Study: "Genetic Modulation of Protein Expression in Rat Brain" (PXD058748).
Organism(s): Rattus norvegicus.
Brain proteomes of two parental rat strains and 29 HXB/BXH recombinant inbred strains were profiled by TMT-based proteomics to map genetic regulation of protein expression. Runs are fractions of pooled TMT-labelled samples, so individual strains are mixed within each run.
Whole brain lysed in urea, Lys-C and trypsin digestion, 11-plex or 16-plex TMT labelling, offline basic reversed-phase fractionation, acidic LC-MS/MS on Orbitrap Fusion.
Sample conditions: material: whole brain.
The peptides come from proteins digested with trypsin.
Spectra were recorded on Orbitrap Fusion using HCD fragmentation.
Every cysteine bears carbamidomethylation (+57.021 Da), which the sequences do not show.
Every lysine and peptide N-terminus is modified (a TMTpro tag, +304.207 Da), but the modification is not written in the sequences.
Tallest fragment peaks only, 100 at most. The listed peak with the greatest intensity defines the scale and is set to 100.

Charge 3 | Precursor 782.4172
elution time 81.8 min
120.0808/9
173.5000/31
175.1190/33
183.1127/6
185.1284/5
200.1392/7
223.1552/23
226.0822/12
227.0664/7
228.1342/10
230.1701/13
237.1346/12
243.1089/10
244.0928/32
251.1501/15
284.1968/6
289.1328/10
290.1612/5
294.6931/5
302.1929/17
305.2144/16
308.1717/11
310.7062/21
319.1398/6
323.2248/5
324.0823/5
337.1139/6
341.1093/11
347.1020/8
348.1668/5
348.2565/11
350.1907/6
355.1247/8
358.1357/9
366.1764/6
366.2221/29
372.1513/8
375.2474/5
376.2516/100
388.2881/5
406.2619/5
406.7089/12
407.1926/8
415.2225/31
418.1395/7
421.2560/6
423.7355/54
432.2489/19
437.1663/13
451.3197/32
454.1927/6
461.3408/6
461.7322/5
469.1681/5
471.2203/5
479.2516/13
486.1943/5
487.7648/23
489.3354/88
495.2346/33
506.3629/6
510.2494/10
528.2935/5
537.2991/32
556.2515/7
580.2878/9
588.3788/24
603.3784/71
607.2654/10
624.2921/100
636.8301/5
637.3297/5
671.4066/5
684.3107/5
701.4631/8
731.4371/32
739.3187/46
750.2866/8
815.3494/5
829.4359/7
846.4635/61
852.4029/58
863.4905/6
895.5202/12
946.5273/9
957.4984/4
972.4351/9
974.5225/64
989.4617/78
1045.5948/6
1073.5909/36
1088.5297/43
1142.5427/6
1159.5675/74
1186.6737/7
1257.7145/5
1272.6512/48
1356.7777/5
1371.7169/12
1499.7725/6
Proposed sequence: ALNQDQVIAVHIDNGFMR (0.99)
Mods: only the fixed ones
Chemical formula: C96[13C]7H166N28[15N]2O30S
Calculated mass: 2344.2282 Da
Precursor mass error: +0.7 ppm
Cleavages seen: 15 of 17
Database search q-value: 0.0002
Order not shown by the fragments: G15-M17
Marked peaks:
175.1190 y1
510.2494 y4
624.2921 y5
739.3187 y6
852.4029 y7
989.4617 y8
495.2346 y8++
1088.5297 y9
1159.5675 y10
580.2878 y10++
1272.6512 y11
636.8301 y11++
1371.7169 y12
1499.7725 y13
376.2516 b1
489.3354 b2
603.3784 b3
731.4371 b4
846.4635 b5
974.5225 b6
1073.5909 b7
1186.6737 b8
1257.7145 b9
1356.7777 b10
289.1328 y2-NH3
607.2654 y5-NH3
972.4351 y8-NH3
1142.5427 y10-NH3
829.4359 b5-NH3
957.4984 b6-NH3
348.2565 a1
461.3408 a2
946.5273 a6
1045.5948 a7
185.1284 int IA
200.1392 int LN-CO
223.1552 int HI-CO
228.1342 int LN
237.1346 int VH
243.1089 int NQ
244.0928 int QD
251.1501 int HI
284.1968 int VIA
308.1717 int AVH
319.1398 int NGF
358.1357 int NQD
366.1764 int HID
372.1513 int QDQ
421.2560 int IAVH
471.2203 int LNQD
486.1943 int NQDQ
120.0808 imm. F
305.2144 intact tag
637.3297 y11++ isotope